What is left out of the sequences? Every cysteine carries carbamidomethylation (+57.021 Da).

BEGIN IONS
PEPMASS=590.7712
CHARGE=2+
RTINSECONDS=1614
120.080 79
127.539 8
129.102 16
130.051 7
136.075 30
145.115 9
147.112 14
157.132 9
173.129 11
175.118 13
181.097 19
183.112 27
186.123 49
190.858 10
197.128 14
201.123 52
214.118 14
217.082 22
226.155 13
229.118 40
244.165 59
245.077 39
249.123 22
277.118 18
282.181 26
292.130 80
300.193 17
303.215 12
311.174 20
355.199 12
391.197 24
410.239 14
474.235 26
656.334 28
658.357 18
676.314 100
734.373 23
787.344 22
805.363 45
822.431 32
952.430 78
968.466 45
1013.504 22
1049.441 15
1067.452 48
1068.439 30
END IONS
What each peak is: y1+ = 147.112, y2+ = 244.165, y6+ = 676.314, y7+ = 805.363, y8+ = 952.430, y9+ = 1067.452, b2+ = 229.118, y1-H2O+ = 129.102, y2-H2O+ = 226.155, y3-H2O+ = 355.199, y7-H2O+ = 787.344, y9-H2O+ = 1049.441, a2+ = 201.123, internal ES = 217.082, internal DE = 245.077, internal FE-CO = 249.123, internal FE = 277.118, imm. F = 120.080
Call: LDFESTDEPK
Match confidence: firm
Next best: none close
Mods: none | Elemental formula: C51H77N11O21 | Theoretical neutral mass: 1179.5295 Da | Error: -1.4 ppm | Intensity explained: 52% | Bonds covered: 6 of 9 | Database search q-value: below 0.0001 | Measured neutral mass: 1179.528 Da | Residues whose order the peaks leave open: S5-E8

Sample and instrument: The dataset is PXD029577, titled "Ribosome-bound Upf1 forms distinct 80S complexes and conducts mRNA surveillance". The sample originates from Saccharomyces cerevisiae. Recorded for this sample: method: Orbitrap Fusion Lumos, C-terminal FLAG tag dataset. The sample was digested using trypsin.